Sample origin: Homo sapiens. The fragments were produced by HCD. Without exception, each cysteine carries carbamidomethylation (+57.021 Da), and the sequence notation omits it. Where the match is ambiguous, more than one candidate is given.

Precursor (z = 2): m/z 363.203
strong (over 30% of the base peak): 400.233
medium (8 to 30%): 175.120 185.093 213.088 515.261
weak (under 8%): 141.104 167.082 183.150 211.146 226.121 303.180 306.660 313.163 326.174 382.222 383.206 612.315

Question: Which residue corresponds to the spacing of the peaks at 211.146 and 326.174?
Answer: The match is aspartate (D): gap 115.028, residue mass 115.027.

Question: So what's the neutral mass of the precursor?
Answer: Neutral mass = 2 × (m/z − 1.00728) = 724.391 Da.

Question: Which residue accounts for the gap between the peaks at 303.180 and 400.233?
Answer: The two peaks differ by 97.053; this matches proline (P), residue mass 97.053.

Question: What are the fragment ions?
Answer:
mz,ion
175.120,y1 +R
303.180,y2 +Q
400.233,y3 +P
515.261,y4 +D
612.315,y5 +P
306.660,y5++
211.146,b2 +LP
326.174,b3 +D
382.222,y3-H2O
383.206,y3-NH3
183.150,a2
185.093,int PD-CO
213.088,int PD
226.121,int PQ

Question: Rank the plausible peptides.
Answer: LPDPQR
Conf.: 99%
Runners-up: none in contention

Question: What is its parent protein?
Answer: NACHT, LRR and PYD domains-containing protein 6 (NLRP6, P59044), residues 794 to 799 (not unique: other genes encoding it, 1).

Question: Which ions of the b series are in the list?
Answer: b2 and b3.